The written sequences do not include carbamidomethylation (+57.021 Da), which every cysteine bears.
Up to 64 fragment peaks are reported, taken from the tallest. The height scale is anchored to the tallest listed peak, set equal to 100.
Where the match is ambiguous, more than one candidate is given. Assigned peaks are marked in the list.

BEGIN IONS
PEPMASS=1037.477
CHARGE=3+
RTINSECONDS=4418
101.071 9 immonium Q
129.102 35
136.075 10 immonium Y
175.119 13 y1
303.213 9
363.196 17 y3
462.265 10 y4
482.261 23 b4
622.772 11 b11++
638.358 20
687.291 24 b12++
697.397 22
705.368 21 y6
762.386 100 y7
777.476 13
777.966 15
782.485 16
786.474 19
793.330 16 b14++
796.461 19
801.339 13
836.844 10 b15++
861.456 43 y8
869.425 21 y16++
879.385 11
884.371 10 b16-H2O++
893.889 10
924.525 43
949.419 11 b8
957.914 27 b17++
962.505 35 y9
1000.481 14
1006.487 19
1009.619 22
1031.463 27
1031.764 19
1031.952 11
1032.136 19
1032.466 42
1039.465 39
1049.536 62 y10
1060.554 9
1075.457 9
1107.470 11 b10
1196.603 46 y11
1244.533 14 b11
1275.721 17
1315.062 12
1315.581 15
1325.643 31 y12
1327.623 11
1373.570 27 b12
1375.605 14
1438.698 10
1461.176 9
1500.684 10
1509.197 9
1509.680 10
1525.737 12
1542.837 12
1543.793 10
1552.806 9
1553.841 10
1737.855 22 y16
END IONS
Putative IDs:
  (-17.03)-QLKESGYCTGHEPDSLEFSTVGGWVSTR	99%
Chemical formula: C135H200N36O47S | Theoretical neutral mass: 3109.4087 Da | Share of listed intensity explained: 49% | Protein: Alkyldihydroxyacetonephosphate synthase, peroxisomal (AGPS, O00116) | Residues: 290-317 | Taxon: Homo sapiens | Order taken from the database: Q1-E4, S5-C8, T9-G10, P13-D14, G23-W24, S26-T27

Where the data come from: Source species: Homo sapiens. Peptides were produced with trypsin as the protease. Spectra were acquired by HCD fragmentation.